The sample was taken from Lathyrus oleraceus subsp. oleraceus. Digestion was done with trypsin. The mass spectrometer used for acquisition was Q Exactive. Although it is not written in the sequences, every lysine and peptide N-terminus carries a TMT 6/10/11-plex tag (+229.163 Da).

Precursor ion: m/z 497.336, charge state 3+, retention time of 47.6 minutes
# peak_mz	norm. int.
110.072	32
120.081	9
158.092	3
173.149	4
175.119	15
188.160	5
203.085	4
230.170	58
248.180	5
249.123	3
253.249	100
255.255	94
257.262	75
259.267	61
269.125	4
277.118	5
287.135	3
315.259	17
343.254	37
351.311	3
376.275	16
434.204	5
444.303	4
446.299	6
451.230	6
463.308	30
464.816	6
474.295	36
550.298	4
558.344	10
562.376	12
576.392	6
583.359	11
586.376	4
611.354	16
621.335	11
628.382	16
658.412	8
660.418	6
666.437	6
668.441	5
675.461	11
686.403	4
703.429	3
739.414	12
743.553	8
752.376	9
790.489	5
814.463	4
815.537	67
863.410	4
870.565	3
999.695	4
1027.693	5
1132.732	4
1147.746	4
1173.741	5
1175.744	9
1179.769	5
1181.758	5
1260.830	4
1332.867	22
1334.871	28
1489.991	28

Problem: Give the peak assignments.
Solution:
m/z 230.170: tag ion
m/z 315.259: a1
m/z 343.254: b1
m/z 376.275: y1
m/z 463.308: y2
m/z 464.816: b4++
m/z 562.376: y3
m/z 586.376: int. KDI
m/z 675.461: y4
m/z 790.489: y5
m/z 815.537: b3
m/z 999.695: a5
m/z 1027.693: b5
m/z 1147.746: y6
m/z 1489.991: precursor

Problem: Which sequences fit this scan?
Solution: LKDIVSK
Conf.: 0.99
Looks chimeric with: LMHQMAVFER [z=3] - y1 175.119, y3 451.230, b2 474.295, y4 550.298, b3 611.354, y5 621.335, b4 739.414, y6 752.376